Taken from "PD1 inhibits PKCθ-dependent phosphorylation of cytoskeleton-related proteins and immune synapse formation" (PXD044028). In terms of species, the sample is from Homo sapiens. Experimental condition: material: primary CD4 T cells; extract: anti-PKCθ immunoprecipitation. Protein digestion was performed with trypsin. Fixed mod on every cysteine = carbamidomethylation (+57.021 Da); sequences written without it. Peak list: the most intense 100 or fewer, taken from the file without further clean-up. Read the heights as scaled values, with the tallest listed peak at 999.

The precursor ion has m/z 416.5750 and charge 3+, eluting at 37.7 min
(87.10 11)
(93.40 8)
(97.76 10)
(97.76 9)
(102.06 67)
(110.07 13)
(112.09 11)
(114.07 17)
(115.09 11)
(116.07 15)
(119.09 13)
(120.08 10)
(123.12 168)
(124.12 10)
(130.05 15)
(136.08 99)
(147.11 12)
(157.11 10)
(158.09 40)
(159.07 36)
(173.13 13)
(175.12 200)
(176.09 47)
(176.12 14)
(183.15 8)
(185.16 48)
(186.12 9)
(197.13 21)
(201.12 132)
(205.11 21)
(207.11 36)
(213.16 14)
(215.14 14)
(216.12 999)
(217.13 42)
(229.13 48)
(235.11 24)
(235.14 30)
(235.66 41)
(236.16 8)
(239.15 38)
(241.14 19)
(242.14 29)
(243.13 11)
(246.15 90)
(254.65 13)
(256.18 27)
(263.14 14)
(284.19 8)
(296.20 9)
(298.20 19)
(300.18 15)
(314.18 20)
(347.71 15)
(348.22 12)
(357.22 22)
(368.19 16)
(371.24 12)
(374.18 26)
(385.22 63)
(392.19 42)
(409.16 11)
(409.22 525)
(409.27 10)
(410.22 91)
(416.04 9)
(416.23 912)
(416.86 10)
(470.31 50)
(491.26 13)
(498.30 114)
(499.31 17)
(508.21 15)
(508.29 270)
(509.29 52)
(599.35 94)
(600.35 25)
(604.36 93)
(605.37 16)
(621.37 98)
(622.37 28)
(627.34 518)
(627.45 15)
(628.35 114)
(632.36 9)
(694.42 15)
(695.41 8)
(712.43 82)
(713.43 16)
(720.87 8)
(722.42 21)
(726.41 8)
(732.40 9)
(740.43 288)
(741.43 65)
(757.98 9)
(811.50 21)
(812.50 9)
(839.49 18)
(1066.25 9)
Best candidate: VRELELVYAR
Reliability: confident, 99%
Runners-up: none
Elemental formula: C56H94N16O16; Calculated monoisotopic mass: 1246.7034 Da; Matched intensity: 55%; Backbone bonds with an ion: 8 of 9; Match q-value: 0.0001; Protein's organism: Homo sapiens; Neutral mass: 1246.703 Da; Residues whose order the peaks leave open: V1-R2
Fragment assignments:
y1 +R 175.12
y2 +A 246.15
y3 +Y 409.22
y3++ 205.11
y4 +V 508.29
y4++ 254.65
y5 +L 621.37
b2 +VR 256.18
b3 +E 385.22
b4 +L 498.30
b5 +E 627.34
b5++ 314.18
b6 +L 740.43
b7 +V 839.49
y1-H2O 157.11
y1-NH3 158.09
y2-NH3 229.13
y3-NH3 392.19
y4-NH3 491.26
y6-H2O 732.40
b2-NH3 239.15
b2-NH3++ 120.08
b3-NH3 368.19
b4-NH3++ 241.14
b6-H2O 722.42
a3 357.22
a4 470.31
a5 599.35
a6 712.43
a7 811.50
int LV-CO 185.16
int YA-CO 207.11
int LV 213.16
int EL-CO 215.14
int YA 235.11
int VY-CO 235.14
int EL 243.13
int VY 263.14
immonium E 102.06
immonium R-NH3 112.09
immonium Y 136.08
y1 isotope 176.12
y3 isotope 410.22
b4 isotope 499.31
y4 isotope 509.29
a5 isotope 600.35
y5 isotope 622.37
b5 isotope 628.35
b6 isotope 741.43
a7 isotope 812.50